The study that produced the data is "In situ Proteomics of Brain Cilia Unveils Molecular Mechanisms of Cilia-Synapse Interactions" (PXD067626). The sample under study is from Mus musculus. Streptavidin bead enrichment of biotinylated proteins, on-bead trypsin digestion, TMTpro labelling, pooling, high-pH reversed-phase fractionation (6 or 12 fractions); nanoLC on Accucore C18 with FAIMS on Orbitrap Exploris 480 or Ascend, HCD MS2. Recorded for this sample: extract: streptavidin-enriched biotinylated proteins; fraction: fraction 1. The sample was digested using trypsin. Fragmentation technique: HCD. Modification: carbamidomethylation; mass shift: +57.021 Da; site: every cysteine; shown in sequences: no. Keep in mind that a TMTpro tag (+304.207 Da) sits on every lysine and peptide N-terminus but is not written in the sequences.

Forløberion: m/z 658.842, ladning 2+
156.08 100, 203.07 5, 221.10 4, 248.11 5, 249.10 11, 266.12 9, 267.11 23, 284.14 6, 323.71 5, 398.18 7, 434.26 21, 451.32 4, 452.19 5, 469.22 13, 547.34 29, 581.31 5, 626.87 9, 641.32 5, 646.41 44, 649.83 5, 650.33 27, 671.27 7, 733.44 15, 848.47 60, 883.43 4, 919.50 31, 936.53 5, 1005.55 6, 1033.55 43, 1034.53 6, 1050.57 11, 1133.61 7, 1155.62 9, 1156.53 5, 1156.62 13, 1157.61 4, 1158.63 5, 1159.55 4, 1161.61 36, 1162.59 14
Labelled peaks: {"y1": 156.08, "b5": 848.47, "b3": 646.41, "b7": 1033.55, "b8": 1161.61, "b6": 919.50, "b2": 547.34, "precursor-17^2": 650.33, "y2-17": 267.11, "b1": 434.26, "b4": 733.44, "y4": 469.22, "y2-18": 266.12, "a8": 1133.61, "y3": 398.18, "y6": 671.27, "a7": 1005.55, "y2": 284.14, "y4-17": 452.19, "internal SD": 203.07, "precursor-18^2": 649.83, "y8": 883.43}
Assignment: ELVSDANQH, probability 0.99
PTMs: only the fixed ones
Calculated monoisotopic mass: 1315.6693 Da
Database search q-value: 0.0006
Taxon: Mus musculus
Observed mass: 1315.669 Da
Cleavage: one end was not made by the enzyme
Order not shown by the fragments: none